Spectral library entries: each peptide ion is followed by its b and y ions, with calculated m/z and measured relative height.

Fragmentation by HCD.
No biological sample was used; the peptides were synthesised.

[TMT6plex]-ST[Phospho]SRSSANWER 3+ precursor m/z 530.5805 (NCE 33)
175.12;46 = y1,304.16;3 = y2,371.18;15 = b4++,414.69;3 = b5++,490.24;5 = y3,
503.25;9 = y8++,546.76;100 = y9++,550.75;8 = b8++,604.28;9 = y4,643.79;5 = b9++,
675.32;8 = y5,708.31;7 = b10++,762.35;6 = y6,849.38;19 = y7

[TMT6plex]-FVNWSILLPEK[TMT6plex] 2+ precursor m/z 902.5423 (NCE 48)
376.28;40 = y1,377.24;100 = b1,476.31;44 = b2,505.32;10 = y2,590.35;59 = b3,
602.37;46 = y3,715.46;11 = y4,776.43;18 = b4,863.46;32 = b5,976.55;7 = b6

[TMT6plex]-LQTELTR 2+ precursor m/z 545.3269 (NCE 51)
175.12;100 = y1,276.17;9 = y2,343.25;51 = b1,389.25;14 = y3,471.31;57 = b2,
518.29;7 = y4,572.36;24 = b3,619.34;5 = y5,701.40;16 = b4,747.40;4 = y6

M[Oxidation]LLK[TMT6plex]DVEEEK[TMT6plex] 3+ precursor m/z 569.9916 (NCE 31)
261.13;20 = b2,366.24;10 = b4++,374.21;17 = b3,376.28;55 = y1,423.75;27 = b5++,
473.29;16 = b6++,505.32;31 = y2,537.81;52 = b7++,634.36;51 = y3,667.88;53 = y7++,
724.42;51 = y8++,763.40;100 = y4,780.97;4 = y9++,846.50;6 = b5,862.47;18 = y5,
977.50;18 = y6

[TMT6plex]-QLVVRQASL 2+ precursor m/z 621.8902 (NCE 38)
132.10;9 = y1,219.13;32 = y2,290.17;2 = y3,358.23;74 = b1,413.28;62 = b5++,
418.23;4 = y4,471.31;52 = b2,477.31;20 = b6++,512.83;24 = b7++,556.34;34 = b8++,
570.38;100 = b3,574.33;13 = y5,669.45;55 = b4,673.40;19 = y6,772.47;34 = y7,
825.55;8 = b5,885.55;54 = y8

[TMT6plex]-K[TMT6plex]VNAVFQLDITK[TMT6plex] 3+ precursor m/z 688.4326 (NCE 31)
294.22;3 = b1++,343.75;4 = b2++,376.28;21 = y1,400.77;11 = b3++,436.29;33 = b4++,
473.79;2 = y6++,477.32;50 = y2,485.83;72 = b5++,547.33;2 = y7++,559.36;52 = b6++,
587.43;2 = b1,590.41;36 = y3,623.39;100 = b7++,679.93;36 = b8++,686.50;1 = b2,
705.43;54 = y4,737.45;67 = b9++,793.99;15 = b10++,800.54;2 = b3,818.52;35 = y5,
844.51;5 = b11++,871.58;5 = b4,946.58;15 = y6,970.64;12 = b5,1093.65;18 = y7,
1117.71;7 = b6,1192.71;2 = y8,1245.77;3 = b7,1263.75;2 = y9,1473.88;1 = b9

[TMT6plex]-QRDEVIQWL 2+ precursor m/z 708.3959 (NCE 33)
132.10;3 = y1,318.18;16 = y2,358.23;1 = b1,379.70;12 = b4++,429.24;12 = b5++,
446.24;3 = y3,485.78;18 = b6++,514.33;1 = b2,549.81;100 = b7++,629.36;16 = b3,
642.85;33 = b8++,758.40;5 = b4,857.47;8 = b5,970.55;15 = b6,1098.61;24 = b7

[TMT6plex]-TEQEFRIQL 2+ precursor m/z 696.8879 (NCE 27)
260.16;14 = y2,331.22;18 = b1,373.24;4 = y3,460.26;34 = b2,510.77;33 = b6++,
529.35;5 = y4,567.31;17 = b7++,588.32;14 = b3,631.34;56 = b8++,676.41;93 = y5,
717.36;100 = b4,864.43;5 = b5,933.52;18 = y7,1062.56;7 = y8

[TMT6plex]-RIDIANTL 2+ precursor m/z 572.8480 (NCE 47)
132.10;25 = y1,233.15;25 = y2,364.24;25 = b4++,386.27;35 = b1,399.76;25 = b5++,
456.78;30 = b6++,499.36;5 = b2,614.38;100 = b3,727.47;20 = b4,798.50;15 = b5,
912.55;15 = b6

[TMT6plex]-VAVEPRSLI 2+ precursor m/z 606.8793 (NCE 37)
132.10;2 = y1,245.19;4 = y2,329.24;26 = b1,400.28;20 = b2,441.27;17 = b6++,
484.79;7 = b7++,499.34;27 = b3,541.33;6 = b8++,585.37;100 = y5,628.39;94 = b4,
714.41;3 = y6,725.44;1 = b5,813.48;5 = y7,884.52;21 = y8

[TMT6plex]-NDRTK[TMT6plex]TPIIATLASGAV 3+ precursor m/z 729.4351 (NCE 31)
189.12;45 = y2,459.24;6 = b2,587.85;3 = b6++,692.92;12 = b8++,749.46;18 = b9++,
784.98;27 = b10++,835.50;42 = b11++,892.05;21 = b12++,922.05;3 = y16++,927.56;3 = b13++,
999.59;100 = b15++